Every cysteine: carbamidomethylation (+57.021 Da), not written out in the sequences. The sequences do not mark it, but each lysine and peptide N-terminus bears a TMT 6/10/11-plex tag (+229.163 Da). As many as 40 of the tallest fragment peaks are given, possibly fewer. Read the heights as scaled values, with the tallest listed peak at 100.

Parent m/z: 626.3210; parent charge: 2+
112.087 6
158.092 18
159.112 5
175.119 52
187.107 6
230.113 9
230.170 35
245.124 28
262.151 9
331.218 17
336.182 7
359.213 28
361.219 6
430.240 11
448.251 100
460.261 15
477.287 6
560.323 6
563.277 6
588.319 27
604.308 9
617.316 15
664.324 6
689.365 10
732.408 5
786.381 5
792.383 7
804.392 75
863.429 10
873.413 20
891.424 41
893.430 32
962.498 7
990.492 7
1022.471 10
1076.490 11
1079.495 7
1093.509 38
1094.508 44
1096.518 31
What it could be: {"ETQTDSVSR": "99%"}
Mods: only the fixed ones
Precursor error: -2.5 ppm
Cleavages seen: 8 of 8
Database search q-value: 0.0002
Source protein: Protein phosphatase 1 regulatory subunit 12A (Ppp1r12a, Q9DBR7)
Protein positions: 880-888
Taxon: Mus musculus
Measured neutral mass: 1250.627 Da
Identified fragments: 112.087 [immonium R-NH3], 158.092 [y1-NH3], 159.112 [internal SV-CO], 175.119 [y1], 187.107 [internal SV], 230.113 [internal TQ], 230.170 [tag ion], 245.124 [y2-NH3], 262.151 [y2], 331.218 [a1], 359.213 [b1], 361.219 [y3], 430.240 [y4-H2O], 448.251 [y4], 460.261 [b2], 560.323 [a3], 563.277 [y5], 588.319 [b3], 617.316 [prec-H2O++], 664.324 [y6], 689.365 [b4], 786.381 [b5-H2O], 792.383 [y7], 804.392 [b5], 863.429 [a6], 873.413 [b6-H2O], 891.424 [b6], 893.430 [y8], 962.498 [a7], 990.492 [b7]

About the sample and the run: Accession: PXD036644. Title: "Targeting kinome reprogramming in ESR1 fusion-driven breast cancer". The study's record names Homo sapiens and Mus musculus. The sample: material: patient-derived xenograft tumor; clinical group: ER-positive breast cancer; fraction: 04. The protein sample was treated with trypsin for digestion. Instrument and fragmentation method: LTQ Orbitrap, HCD.